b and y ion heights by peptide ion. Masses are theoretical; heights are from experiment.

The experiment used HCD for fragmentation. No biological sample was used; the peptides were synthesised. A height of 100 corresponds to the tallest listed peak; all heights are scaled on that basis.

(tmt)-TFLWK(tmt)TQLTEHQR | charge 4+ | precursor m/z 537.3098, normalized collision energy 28
335.6670 12 y5(2+)
440.2365 25 y3
478.2863 25 b2
567.8574 100 b5(2+)
569.2791 25 y4
591.3704 38 b3
618.3813 25 b6(2+)
670.3267 50 y5
682.4105 50 b7(2+)
738.9526 12 b8(2+)
783.4108 25 y6

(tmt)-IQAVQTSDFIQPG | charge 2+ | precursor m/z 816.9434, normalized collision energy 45
173.0921 68 y2
343.2543 45 b1
471.3128 72 b2
542.3500 100 b3
641.4184 63 b4
769.4769 28 b5
870.5247 3 b6
957.5566 2 b7
1072.5836 26 b8

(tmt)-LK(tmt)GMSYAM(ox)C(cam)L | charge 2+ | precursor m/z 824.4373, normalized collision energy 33
292.1326 51 y2
343.2543 10 b1
439.1680 18 y3
488.3067 19 b5(2+)
510.2051 5 y4
569.8384 42 b6(2+)
605.3569 100 b7(2+)
678.8746 65 b8(2+)
700.5121 10 b2
757.5336 4 b3
758.8900 36 b9(2+)
888.5741 9 b4
975.6061 11 b5
1138.6694 18 b6
1209.7065 27 b7
1305.6202 3 y9
1356.7419 7 b8

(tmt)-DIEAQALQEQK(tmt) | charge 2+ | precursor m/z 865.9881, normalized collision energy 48
345.1971 100 b1
376.2757 12 y1
458.2812 20 b2
504.3343 5 y2
587.3238 37 b3
633.3769 3 y3
658.3609 16 b4
761.4355 1 y4
786.4195 15 b5
857.4566 6 b6
970.5406 1 b7

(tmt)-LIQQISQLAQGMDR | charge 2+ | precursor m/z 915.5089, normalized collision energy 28
175.1190 100 y1
290.1459 5 y2
343.2543 74 b1
456.3383 62 b2
478.2079 23 y4
584.3969 36 b3
606.2664 13 y5
677.3035 15 y6
712.4555 27 b4
790.3876 11 y7
825.5396 40 b5
912.5716 13 b6
918.4462 8 y8
1005.4782 33 y9
1040.6301 9 b7
1118.5623 12 y10
1153.7142 15 b8
1224.7513 9 b9
1246.6208 9 y11
1352.8099 9 b10
1374.6794 18 y12
1487.7634 15 y13
1655.8988 8 b13

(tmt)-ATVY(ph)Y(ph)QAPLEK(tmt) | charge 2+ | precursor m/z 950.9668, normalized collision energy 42
301.2073 80 b1
376.2757 92 y1
402.2550 77 b2
501.3234 54 b3
505.3183 44 y2
618.4024 12 y3
715.4551 100 y4
744.3531 23 b4
786.4922 30 y5
914.5508 7 y6
987.3828 7 b5
1115.4413 12 b6
1186.4784 5 b7

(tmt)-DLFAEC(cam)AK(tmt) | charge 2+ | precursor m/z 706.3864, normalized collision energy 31
345.1971 100 b1
376.2757 49 y1
447.3128 32 y2
458.2812 79 b2
605.3496 86 b3
607.3435 73 y3
676.3867 57 b4
736.3861 72 y4
805.4293 66 b5
807.4232 97 y5
954.4916 84 y6
965.4600 30 b6
1036.4971 28 b7
1067.5757 63 y7

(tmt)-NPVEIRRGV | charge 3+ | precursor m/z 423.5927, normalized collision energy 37
300.7007 36 y5(2+)
331.2088 4 y3
344.2131 100 b1
414.7561 1 y7(2+)
441.2659 7 b2
463.2825 14 y8(2+)
540.3343 9 b3
600.3940 1 y5
669.3769 13 b4
729.4366 1 y6
925.5578 1 y8

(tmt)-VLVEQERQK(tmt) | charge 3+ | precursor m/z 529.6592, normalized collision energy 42
329.2386 54 b1
330.7213 27 y3(2+)
376.2757 100 y1
442.3227 65 b2
459.2719 33 y5(2+)
504.3343 37 y2
541.3911 59 b3
542.3217 8 b7(2+)
573.3275 6 y7(2+)
629.8694 30 y8(2+)
670.4337 29 b4
798.4922 6 b5
1046.5792 8 y6

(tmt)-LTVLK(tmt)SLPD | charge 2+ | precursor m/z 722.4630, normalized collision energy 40
231.0975 33 y2
343.2543 47 b1
344.1816 3 y3
444.3019 45 b2
507.3598 45 b5(2+)
543.3704 49 b3
550.8758 100 b6(2+)
607.4178 33 b7(2+)
656.4544 35 b4
788.4716 8 y5
901.5556 8 y6
1000.6240 3 y7
1013.7123 4 b5
1100.7444 3 b6
1101.6716 5 y8

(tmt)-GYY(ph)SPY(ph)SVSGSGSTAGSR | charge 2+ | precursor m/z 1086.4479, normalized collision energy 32
175.1190 39 y1
262.1510 17 y2
287.1917 41 b1
319.1725 46 y3
390.2096 36 y4
450.2550 56 b2
491.2572 18 y5
578.2892 13 y6
635.3107 25 y7
693.2847 91 b3
722.3428 27 y8
779.3642 42 y9
780.3167 100 b4
866.3962 70 y10
965.4647 12 y11
1052.4967 38 y12
1120.3992 25 b6
1392.5791 70 y14
1479.6111 34 y15

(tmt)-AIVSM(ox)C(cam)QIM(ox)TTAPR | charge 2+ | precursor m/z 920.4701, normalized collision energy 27
272.1717 29 y2
301.2073 86 b1
343.2088 29 y3
414.2914 100 b2
444.2565 14 y4
513.3598 86 b3
600.3918 14 b4